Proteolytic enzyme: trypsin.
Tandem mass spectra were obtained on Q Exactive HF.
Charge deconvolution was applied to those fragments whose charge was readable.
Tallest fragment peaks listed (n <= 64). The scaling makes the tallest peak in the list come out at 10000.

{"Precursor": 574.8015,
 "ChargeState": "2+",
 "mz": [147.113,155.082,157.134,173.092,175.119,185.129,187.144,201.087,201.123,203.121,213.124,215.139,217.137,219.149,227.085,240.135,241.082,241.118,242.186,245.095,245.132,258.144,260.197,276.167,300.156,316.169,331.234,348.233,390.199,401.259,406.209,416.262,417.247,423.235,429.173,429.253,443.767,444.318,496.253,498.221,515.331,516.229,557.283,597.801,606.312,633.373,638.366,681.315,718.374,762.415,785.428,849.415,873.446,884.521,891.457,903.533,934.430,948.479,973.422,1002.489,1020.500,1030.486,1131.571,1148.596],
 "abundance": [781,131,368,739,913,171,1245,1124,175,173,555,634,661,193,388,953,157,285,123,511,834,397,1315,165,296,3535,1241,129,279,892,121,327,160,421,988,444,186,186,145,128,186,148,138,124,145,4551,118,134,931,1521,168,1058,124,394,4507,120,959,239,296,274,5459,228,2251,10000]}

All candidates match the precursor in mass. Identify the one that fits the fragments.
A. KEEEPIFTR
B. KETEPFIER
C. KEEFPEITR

Which one? A, KEEEPIFTR.

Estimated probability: 99%
Peaks accounted for:
- 175.119: y1
- 240.135: b2-H2O
- 241.118: b2-NH3
- 258.144: b2
- 276.167: y2
- 406.209: y3-NH3
- 423.235: y3
- 498.221: b4-H2O
- 516.229: b4
- 633.373: y5
- 762.415: y6
- 891.457: y7
- 1002.489: y8-H2O
- 1020.500: y8
- 1148.596: precursor